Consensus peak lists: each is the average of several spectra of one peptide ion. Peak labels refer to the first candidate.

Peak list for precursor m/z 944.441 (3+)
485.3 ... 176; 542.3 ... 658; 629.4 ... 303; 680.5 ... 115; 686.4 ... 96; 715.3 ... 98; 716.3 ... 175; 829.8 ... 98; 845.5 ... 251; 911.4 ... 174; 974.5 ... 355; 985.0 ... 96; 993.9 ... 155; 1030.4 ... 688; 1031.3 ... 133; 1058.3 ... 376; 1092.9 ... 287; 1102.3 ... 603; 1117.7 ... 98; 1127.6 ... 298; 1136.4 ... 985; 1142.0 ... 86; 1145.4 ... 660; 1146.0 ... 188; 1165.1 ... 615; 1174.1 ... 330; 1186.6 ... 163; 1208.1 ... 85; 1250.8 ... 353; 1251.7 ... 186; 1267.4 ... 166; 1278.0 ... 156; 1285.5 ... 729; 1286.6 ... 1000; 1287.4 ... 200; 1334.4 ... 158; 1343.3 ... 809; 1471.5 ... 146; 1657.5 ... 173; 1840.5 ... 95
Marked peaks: y5+ (485.3) | y6+ (542.3) | y7+ (629.4) | y8+ (716.3) | b14++ (829.8) | y9+ (845.5) | y10+ (974.5) | b17-H2O++ (985.0) | b17++ (993.9) | b18++ (1058.3) | b19-H2O++ (1092.9) | b19++ (1102.3) | b20-H2O++ (1136.4) | y21-H2O++ (1142.0) | b20++ (1145.4) | b21-H2O++ (1165.1) | b21++ (1174.1) | b10+ (1186.6) | b23++ (1250.8) | b11-H2O+ (1267.4) | b24-H2O++ or b24-NH3++ (1278.0) | b11+ (1285.5) | b24++ (1286.6) | b25-H2O++ or y25-NH3++ (1334.4) | b25++ (1343.3) | b13+ (1471.5) | b14+ (1657.5)
Interpretation: FVNGIEEM(ox)SYVGEWTVEESSGPGALK (prob. 90%)
Mods: oxidation on M8; Protein: Calnexin homolog (cal1, P36581); Protein positions: 62-87; Protein's organism: Schizosaccharomyces pombe; Stretches of unproven order: F1-Y10, G12-E13, T15-V16, P22-G23

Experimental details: The sample was obtained from Schizosaccharomyces pombe. Fragmentation method: CID. Expect fragment mass errors of up to 0.5 m/z.